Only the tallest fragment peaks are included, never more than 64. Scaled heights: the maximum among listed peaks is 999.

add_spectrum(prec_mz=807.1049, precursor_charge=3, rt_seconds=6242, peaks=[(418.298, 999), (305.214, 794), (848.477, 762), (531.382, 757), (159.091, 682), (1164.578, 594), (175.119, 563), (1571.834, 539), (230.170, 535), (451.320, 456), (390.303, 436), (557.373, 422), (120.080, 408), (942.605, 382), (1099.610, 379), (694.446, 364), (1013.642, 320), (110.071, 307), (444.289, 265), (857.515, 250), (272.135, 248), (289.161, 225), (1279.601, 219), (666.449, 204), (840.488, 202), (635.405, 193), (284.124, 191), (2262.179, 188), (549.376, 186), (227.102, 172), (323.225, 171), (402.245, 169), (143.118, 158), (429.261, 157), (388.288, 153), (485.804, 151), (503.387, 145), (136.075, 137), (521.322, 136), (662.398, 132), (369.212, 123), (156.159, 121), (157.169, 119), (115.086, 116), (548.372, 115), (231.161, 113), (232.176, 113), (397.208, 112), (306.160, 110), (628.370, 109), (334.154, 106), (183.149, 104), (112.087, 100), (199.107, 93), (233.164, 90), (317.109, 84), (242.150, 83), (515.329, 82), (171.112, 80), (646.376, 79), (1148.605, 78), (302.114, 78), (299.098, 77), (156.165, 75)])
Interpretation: (tmtpro)-RIPEGIAVDGGSDWFLLNR (0.99)
Precursor error: -2.1 ppm | Matched intensity: 47% | Bond coverage: 12 of 18 | Taxon: Mus musculus
Ion assignments: 112.09 imm. R-NH3, 120.08 imm. F, 159.09 imm. W, 175.12 y_1, 231.16 b_1 2+, 242.15 int(GIA), 272.14 y_2-NH3, 284.12 int(PEG), 289.16 y_2, 305.21 tag ion, 317.11 int(DGGS), 397.21 int(IPEG), 402.25 y_3, 429.26 b_5 2+, 485.80 b_6 2+, 515.33 y_4, 521.32 b_7 2+, 557.37 b_2-NH3, 628.37 b_9 2+, 662.40 y_5, 840.49 b_5-NH3, 848.48 y_6, 857.52 b_5, 1164.58 y_10, 1279.60 y_11, 1571.83 b_13

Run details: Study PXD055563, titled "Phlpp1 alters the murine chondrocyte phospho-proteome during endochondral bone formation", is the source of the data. organism=Mus musculus. Proteolysis was carried out with trypsin. Acquisition was done on Orbitrap Fusion Lumos.